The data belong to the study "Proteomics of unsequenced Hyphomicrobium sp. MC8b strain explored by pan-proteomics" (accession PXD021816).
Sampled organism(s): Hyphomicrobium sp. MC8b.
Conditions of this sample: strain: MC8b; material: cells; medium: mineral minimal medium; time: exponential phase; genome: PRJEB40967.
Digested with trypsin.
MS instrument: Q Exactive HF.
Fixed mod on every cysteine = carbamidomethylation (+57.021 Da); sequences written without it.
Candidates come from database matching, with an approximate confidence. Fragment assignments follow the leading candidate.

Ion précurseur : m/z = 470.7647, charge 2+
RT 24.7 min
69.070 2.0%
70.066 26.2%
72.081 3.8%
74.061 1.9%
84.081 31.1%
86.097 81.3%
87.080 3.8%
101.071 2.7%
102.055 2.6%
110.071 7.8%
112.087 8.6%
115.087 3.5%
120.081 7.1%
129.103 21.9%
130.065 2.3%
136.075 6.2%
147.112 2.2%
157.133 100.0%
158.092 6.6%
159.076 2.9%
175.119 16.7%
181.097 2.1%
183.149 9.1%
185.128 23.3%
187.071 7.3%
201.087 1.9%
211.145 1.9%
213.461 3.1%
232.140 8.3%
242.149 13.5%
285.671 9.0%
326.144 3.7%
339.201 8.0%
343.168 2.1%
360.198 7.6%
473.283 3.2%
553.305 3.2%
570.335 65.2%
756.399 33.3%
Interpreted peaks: 175.119 = y(1) +R, 232.140 = y(2) +G, 360.198 = y(3) +Q, 473.283 = y(4) +I, 570.335 = y(5) +P, 285.671 = y(5)^2+, 756.399 = y(7) +GE, 185.128 = b(2) +AI, 242.149 = b(3) +G, 158.092 = y(1)-NH3, 343.168 = y(3)-NH3, 553.305 = y(5)-NH3, 157.133 = a(2), 159.076 = int GE-CO, 183.149 = int PI-CO, 187.071 = int GE, 211.145 = int PI, 339.201 = int PIQ, 70.066 = imm. P, 86.097 = imm. L/I, 101.071 = imm. Q, 102.055 = imm. E, 112.087 = imm. R-NH3
Sequence: AIGEPIQGR 99%
PTMs: none
Molecular formula: C40H69N13O13
Calculated monoisotopic mass: 939.5138 Da
Error: +1.1 ppm
Share of listed intensity explained: 81%
Bonds covered: 7 of 8
Measured neutral mass: 939.515 Da